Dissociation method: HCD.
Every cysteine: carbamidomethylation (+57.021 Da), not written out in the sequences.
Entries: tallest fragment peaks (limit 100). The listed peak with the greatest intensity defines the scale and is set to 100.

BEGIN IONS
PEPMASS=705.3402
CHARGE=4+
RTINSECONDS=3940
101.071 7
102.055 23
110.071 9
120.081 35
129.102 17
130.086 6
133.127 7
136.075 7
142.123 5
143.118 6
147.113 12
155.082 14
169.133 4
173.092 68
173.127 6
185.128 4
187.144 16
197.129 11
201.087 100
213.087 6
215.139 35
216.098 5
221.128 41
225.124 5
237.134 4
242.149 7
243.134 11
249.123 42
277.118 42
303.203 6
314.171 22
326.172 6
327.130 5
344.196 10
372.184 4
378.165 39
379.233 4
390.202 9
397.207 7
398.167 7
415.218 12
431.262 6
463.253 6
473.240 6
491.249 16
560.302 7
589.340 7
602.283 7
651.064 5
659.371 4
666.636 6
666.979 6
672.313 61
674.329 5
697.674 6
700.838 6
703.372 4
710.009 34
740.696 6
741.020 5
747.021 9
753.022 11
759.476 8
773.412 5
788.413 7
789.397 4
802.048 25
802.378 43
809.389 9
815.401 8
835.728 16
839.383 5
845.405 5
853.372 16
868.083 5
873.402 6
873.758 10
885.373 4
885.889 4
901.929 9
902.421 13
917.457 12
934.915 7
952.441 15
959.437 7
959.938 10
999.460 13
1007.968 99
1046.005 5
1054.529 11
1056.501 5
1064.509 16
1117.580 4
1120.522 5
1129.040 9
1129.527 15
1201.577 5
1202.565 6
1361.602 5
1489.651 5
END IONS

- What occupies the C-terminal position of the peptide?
  Lysine, K.

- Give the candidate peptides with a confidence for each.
  #1 AELTFELPDNAKQCFHEEVEQGVK (confident, 99%)

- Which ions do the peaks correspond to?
  101.071 → immonium Q
102.055 → immonium E
110.071 → immonium H
120.081 → immonium F
129.102 → y1-H2O
130.086 → y1-NH3
147.113 → y1
173.092 → a2
187.144 → int. LT-CO
197.129 → int. LT-H2O
201.087 → b2
213.087 → int. PD
215.139 → int. LT
221.128 → int. TF-CO
225.124 → int. EL-H2O
243.134 → int. EL
249.123 → int. TF
277.118 → int. FE
303.203 → y3
314.171 → b3
326.172 → int. LPD
327.130 → int. PDN
378.165 → int. TFE
390.202 → int. FEL
397.207 → b4-H2O
398.167 → int. PDNA
415.218 → b4
431.262 → y4
491.249 → int. ELTF
560.302 → y5
659.371 → y6
672.313 → y17 3+
700.838 → prec-H2O 4+
710.009 → y18 3+
753.022 → y19 3+
788.413 → y7
802.048 → y20 3+
802.378 → y20 3+ 13C
809.389 → b14 2+
835.728 → y21 3+
839.383 → b21 3+
901.929 → y15 2+
917.457 → y8
959.437 → y16 2+
959.938 → y16 2+ 13C
999.460 → y17-NH3 2+
1007.968 → y17 2+
1064.509 → y18 2+
1120.522 → y19-NH3 2+
1129.040 → y19 2+
1201.577 → b11
1202.565 → y20 2+
1361.602 → y11

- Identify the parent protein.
  Transmembrane emp24 domain-containing protein 3 (TMED3, Q9Y3Q3), residues 27 to 50.